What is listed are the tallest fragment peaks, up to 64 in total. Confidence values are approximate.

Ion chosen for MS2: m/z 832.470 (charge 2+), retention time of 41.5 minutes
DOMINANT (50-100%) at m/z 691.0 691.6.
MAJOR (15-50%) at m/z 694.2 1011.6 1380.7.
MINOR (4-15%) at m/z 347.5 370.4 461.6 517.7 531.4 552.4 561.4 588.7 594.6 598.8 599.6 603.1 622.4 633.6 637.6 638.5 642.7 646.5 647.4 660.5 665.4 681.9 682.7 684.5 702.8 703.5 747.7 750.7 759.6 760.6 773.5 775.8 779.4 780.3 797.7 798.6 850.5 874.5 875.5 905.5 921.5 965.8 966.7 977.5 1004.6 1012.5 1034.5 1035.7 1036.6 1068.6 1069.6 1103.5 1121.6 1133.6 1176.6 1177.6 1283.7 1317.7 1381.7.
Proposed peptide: LGIPSK[+57.0215]HDVEALSIK
Chance of being right: 45%
Other contenders: LGIPSKH[+57.0215]DVEALSIK (confidence 25%); other (confidence 30%)
Assignments (first sequence): 531.4 is y5, 598.8 is y10^2+, 603.1 is b11^2+, 642.7 is y11^2+, 660.5 is y6, 681.9 is y12-H2O^2+, 691.0 is y12^2+, 747.7 is y13^2+, 759.6 is y7, 760.6 is y7 isotope, 773.5 is b7-NH3, 874.5 is y8, 875.5 is y8 isotope, 905.5 is b8, 1004.6 is b9, 1011.6 is y9, 1012.5 is y9 isotope, 1133.6 is b10, 1176.6 is a11, 1283.7 is y11, 1317.7 is b12, 1380.7 is y12, 1381.7 is y12 isotope

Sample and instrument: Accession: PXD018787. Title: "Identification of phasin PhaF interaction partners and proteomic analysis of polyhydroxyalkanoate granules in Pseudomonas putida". The analysed material came from Pseudomonas putida KT2440. Sample details: strain: KT2440; material: PHA granules; medium: M63 nitrogen-limited minimal medium with 15 mM sodium octanoate; time: 24 hours; extract: sucrose gradient granule isolation. Protein cleavage by trypsin. Instrument and fragmentation method: LTQ Orbitrap Velos, CID. The fragment scans are low resolution (about ±0.5 m/z).